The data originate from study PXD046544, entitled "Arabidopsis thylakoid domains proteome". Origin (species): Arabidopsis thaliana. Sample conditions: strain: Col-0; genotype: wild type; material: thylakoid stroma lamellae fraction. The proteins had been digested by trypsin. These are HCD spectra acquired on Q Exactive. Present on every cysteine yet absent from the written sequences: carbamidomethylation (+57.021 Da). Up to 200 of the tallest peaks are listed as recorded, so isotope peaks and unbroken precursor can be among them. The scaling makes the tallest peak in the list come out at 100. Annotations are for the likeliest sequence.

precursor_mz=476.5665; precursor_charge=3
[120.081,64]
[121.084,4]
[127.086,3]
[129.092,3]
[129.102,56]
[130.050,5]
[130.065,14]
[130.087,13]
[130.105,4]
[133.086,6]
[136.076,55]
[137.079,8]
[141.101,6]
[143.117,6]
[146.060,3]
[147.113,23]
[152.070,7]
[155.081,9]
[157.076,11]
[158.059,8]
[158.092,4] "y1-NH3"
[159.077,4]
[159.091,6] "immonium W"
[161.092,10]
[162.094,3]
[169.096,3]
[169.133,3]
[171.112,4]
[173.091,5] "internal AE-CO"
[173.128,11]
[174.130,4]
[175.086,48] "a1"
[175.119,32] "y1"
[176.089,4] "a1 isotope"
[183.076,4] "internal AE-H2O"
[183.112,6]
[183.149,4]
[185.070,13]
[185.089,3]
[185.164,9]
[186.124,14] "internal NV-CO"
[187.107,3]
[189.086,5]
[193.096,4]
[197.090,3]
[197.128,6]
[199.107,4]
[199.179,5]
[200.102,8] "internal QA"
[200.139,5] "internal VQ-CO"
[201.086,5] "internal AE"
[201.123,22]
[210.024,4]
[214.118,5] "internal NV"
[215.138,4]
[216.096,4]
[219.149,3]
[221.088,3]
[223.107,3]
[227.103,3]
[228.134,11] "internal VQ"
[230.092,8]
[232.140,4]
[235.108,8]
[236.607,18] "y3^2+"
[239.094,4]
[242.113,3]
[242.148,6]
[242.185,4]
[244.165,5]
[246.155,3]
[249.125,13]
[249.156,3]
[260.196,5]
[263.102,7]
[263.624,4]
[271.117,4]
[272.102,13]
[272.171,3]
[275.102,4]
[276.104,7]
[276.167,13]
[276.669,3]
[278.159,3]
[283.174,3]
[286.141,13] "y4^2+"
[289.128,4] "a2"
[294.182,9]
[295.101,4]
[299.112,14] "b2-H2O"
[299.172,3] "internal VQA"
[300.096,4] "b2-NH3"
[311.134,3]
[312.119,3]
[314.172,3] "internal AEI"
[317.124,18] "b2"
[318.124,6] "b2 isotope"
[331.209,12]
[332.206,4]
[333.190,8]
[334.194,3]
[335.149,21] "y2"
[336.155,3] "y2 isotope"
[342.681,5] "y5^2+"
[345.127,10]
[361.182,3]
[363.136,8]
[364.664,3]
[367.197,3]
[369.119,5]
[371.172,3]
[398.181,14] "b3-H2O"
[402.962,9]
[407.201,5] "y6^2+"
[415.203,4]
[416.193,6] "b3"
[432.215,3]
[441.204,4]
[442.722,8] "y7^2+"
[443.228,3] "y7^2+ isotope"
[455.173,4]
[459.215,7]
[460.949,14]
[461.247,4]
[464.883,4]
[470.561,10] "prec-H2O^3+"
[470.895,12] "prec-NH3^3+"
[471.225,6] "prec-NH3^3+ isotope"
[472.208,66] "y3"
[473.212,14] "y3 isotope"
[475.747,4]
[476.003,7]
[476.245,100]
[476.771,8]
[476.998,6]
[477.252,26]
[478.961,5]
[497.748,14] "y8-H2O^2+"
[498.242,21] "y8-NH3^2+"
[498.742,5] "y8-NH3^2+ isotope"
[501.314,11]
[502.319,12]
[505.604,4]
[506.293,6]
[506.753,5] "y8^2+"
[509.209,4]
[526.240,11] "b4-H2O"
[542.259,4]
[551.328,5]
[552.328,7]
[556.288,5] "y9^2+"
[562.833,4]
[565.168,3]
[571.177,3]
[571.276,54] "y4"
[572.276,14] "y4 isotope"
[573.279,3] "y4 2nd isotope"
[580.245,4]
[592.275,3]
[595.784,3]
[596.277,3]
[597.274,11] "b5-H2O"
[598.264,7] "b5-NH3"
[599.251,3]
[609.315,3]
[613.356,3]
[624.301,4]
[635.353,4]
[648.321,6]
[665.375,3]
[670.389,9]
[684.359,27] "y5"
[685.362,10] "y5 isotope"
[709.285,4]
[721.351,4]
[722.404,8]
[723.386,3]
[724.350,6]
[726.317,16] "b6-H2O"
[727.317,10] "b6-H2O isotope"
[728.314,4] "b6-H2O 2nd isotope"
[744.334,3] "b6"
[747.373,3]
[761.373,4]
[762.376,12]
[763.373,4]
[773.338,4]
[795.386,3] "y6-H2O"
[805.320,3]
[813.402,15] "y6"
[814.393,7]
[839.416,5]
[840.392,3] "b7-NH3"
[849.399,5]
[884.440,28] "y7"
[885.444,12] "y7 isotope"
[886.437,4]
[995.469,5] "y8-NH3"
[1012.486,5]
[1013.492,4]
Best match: W(ox)NVQAEIVHCR
Conf.: 75%